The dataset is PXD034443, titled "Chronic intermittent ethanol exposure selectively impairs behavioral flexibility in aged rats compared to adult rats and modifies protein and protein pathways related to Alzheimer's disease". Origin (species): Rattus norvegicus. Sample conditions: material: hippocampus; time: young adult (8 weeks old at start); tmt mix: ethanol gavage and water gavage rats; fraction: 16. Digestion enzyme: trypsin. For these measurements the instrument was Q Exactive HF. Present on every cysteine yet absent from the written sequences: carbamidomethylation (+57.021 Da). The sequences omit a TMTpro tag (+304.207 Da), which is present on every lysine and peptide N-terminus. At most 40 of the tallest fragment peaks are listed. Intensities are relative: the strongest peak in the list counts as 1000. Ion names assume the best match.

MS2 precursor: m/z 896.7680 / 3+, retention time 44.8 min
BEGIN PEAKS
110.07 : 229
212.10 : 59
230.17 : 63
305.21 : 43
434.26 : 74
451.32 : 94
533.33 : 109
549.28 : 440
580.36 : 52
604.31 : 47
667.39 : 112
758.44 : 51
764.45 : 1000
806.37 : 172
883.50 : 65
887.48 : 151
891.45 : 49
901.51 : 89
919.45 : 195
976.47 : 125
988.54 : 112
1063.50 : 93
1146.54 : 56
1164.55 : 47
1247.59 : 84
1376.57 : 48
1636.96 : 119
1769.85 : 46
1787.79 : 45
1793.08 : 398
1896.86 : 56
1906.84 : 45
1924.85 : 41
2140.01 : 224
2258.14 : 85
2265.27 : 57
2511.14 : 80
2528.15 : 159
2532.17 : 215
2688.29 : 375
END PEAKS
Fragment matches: 451.32 -> y1 +K; 580.36 -> y2 +E; 667.39 -> y3 +S; 764.45 -> y4 +P; 901.51 -> y5 +H; 988.54 -> y6 +S; 1769.85 -> y13; 2140.01 -> y16 +PCI; 434.26 -> b1 +E; 549.28 -> b2 +D; 806.37 -> b4 +PC; 919.45 -> b5 +I; 976.47 -> b6 +G; 1063.50 -> b7 +S; 1164.55 -> b8 +T; 1787.79 -> b13; 1924.85 -> b14 +H; 883.50 -> y5-H2O; 1146.54 -> b8-H2O; 1247.59 -> b9-H2O; 1906.84 -> b14-H2O; 891.45 -> a5; 1896.86 -> a14; 2688.29 -> p; 110.07 -> imm(H); 305.21 -> cleaved tag
Peptide matches:
1) EDPCIGSTTCFQSHPSEK, probability 0.99
Mods: only the fixed ones; Chemical formula: C101[13C]14H180N26[15N]4O39S2; Monoisotopic mass: 2687.2816 Da; Intensity explained: 71%; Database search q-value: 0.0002; Neutral mass: 2687.282 Da